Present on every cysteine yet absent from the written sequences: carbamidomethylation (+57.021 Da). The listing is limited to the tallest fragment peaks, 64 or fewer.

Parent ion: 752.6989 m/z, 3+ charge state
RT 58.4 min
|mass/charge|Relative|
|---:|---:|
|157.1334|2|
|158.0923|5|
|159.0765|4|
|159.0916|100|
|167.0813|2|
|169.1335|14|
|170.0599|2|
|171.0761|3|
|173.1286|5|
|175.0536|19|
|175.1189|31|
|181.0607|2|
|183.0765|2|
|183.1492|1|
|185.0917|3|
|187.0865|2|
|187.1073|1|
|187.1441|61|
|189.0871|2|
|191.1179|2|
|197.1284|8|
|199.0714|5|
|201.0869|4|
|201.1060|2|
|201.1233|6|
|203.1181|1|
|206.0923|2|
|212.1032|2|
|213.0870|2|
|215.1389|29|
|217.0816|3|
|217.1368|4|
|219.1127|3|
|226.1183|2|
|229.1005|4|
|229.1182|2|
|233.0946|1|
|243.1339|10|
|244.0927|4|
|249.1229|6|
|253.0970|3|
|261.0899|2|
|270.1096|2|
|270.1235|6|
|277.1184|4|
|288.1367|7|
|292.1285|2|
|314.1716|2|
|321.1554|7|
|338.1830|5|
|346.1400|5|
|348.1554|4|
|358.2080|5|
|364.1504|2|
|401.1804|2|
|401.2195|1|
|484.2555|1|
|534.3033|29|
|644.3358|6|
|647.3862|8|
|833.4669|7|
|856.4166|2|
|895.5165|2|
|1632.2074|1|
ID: TLWTIMEGTDQM[Oxidation]WLPVYR
Certainty: 65%
Also possible: TLWTIM[Oxidation]EGTDQMWLPVYR 25%
Too few site-determining ions to place the modification firmly.
Neutral mass: 2255.075 Da
Annotated peaks under the best match:
y1 175.12
y2 338.18
y4 534.30
y5 647.39
y6 833.47
b2 215.14
b3 401.22
y1-NH3 158.09
y2-NH3 321.16
b2-H2O 197.13
b4-H2O 484.26
a2 187.14
internal GT 159.08
internal TD-CO 189.09
internal TD-H2O 199.07
internal TD 217.08
internal ME-CO 233.09
internal DQ 244.09
internal ME 261.09
internal WT-H2O 270.12
internal WT 288.14
imm. W 159.09

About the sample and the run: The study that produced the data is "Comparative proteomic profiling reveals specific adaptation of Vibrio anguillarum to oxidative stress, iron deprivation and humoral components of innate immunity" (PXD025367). Sample conditions: organism: Vibrio anguillarum. The peptides come from proteins digested with trypsin. Mass spectrometer Q Exactive, fragmentation HCD.